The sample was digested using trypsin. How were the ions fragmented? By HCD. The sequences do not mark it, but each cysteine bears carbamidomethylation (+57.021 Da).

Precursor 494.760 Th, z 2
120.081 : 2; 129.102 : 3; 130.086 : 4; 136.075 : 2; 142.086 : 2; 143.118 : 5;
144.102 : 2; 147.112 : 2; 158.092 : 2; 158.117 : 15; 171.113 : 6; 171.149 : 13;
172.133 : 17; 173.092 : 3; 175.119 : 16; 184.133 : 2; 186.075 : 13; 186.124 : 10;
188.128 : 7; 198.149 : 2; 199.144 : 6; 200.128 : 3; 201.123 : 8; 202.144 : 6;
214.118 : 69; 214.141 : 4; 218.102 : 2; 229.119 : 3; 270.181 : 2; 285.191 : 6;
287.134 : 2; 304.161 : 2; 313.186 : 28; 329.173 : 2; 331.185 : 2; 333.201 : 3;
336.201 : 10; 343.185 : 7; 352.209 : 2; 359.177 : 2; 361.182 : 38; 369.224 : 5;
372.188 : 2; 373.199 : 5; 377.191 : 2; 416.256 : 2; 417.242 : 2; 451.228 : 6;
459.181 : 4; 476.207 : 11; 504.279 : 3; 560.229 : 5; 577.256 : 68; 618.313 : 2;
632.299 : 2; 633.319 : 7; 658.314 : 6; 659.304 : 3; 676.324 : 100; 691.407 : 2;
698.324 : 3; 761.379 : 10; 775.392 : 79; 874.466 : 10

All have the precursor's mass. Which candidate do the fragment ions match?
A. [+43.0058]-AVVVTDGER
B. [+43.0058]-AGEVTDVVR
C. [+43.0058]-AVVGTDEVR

(A)
A count of matched b and y ions gives 10 for A, 2 for B and 6 for C.

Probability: 0.90
Peak annotations: 676.32: y6, 775.39: y7, 214.12: b2, 577.26: y5, 361.18: y3, 313.19: b3, 175.12: y1, 171.15: VV-CO internal, 476.21: y4, 874.47: y8, 186.12: a2, 201.12: VT internal, 199.14: VV internal, 285.19: a3, 658.31: y6-H2O, 560.23: y5-NH3, 459.18: y4-NH3, 659.30: y6-NH3, 287.13: y2-NH3, 304.16: y2, 158.09: y1-NH3